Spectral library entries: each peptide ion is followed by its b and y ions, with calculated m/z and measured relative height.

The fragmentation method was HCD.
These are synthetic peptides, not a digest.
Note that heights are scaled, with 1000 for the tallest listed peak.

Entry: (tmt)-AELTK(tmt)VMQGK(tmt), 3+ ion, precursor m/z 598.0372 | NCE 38
- 301.207 [500] = b1
- 376.276 [333] = y1
- 430.250 [667] = b2
- 433.297 [667] = y2
- 501.323 [833] = b5 2+
- 543.334 [333] = b3
- 550.858 [1000] = b6 2+
- 561.356 [667] = y3
- 574.865 [333] = y6 2+
- 616.378 [667] = b7 2+
- 625.389 [500] = y7 2+
- 644.382 [167] = b4
- 680.407 [333] = b8 2+
- 681.931 [500] = y8 2+
- 692.396 [833] = y4
- 708.918 [167] = b9 2+
- 746.452 [333] = y9 2+
- 791.465 [500] = y5

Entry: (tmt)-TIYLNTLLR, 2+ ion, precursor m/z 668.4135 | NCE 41
- 175.119 [1000] = y1
- 288.203 [110] = y2
- 331.218 [510] = b1
- 401.287 [100] = y3
- 444.302 [460] = b2
- 502.335 [90] = y4
- 607.365 [790] = b3
- 616.378 [110] = y5
- 720.449 [550] = b4
- 729.462 [130] = y6
- 834.492 [480] = b5
- 892.525 [290] = y7
- 935.540 [280] = b6
- 1005.609 [230] = y8
- 1048.624 [80] = b7

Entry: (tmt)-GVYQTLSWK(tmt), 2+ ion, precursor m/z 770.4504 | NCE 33
- 287.192 [540] = b1
- 376.276 [980] = y1
- 386.260 [1000] = b2
- 549.323 [680] = b3
- 562.355 [680] = y2
- 649.387 [880] = y3
- 677.382 [460] = b4
- 762.471 [840] = y4
- 778.430 [510] = b5
- 863.519 [660] = y5
- 891.514 [430] = b6
- 978.546 [400] = b7
- 991.577 [220] = y6
- 1154.641 [470] = y7